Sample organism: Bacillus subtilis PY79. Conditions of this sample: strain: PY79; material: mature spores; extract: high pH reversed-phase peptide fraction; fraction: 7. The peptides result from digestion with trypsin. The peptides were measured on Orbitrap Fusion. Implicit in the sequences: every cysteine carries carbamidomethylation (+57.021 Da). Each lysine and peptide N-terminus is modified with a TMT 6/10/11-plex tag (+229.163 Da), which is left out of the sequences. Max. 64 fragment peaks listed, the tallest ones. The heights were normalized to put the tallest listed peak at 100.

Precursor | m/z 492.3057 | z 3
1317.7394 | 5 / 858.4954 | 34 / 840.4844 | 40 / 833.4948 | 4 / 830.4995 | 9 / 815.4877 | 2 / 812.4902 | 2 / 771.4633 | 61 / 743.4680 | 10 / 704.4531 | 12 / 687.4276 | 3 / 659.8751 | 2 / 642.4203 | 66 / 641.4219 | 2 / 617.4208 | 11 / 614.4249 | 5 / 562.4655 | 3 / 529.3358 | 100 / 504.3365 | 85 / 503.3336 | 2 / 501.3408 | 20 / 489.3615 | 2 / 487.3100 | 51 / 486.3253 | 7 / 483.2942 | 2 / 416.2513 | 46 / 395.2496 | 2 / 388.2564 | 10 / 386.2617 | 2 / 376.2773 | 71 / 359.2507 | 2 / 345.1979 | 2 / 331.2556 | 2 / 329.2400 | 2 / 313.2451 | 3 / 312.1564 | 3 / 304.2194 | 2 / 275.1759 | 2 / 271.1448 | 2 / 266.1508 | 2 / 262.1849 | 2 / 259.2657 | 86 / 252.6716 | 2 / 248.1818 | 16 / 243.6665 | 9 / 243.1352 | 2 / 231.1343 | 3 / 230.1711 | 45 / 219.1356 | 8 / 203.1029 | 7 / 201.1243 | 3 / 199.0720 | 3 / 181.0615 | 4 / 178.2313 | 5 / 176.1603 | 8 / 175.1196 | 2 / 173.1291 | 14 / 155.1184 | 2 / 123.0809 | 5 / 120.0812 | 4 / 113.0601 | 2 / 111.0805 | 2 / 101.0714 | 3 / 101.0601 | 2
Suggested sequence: WLLESLQK [0.99]
Calculated monoisotopic mass: 1473.8961 Da
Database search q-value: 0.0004
Protein: UPF0702 transmembrane protein YrbG (yrbG, O32050)
Species: Bacillus subtilis
Residues whose order the peaks leave open: none
Peak annotations: [(101.0714, "imm Q"), (173.1291, "SL-CO internal"), (201.1243, "SL internal"), (230.1711, "cleaved tag"), (243.1352, "LE internal"), (252.6716, "y2^2"), (359.2507, "y1-NH3"), (376.2773, "y1"), (388.2564, "a1"), (416.2513, "b1"), (486.3253, "y2-H2O"), (487.3100, "y2-NH3"), (501.3408, "a2"), (504.3365, "y2"), (529.3358, "b2"), (614.4249, "a3"), (617.4208, "y3"), (642.4203, "b3"), (687.4276, "y4-NH3"), (704.4531, "y4"), (743.4680, "a4"), (771.4633, "b4"), (815.4877, "y5-H2O"), (830.4995, "a5"), (833.4948, "y5"), (840.4844, "b5-H2O"), (858.4954, "b5")]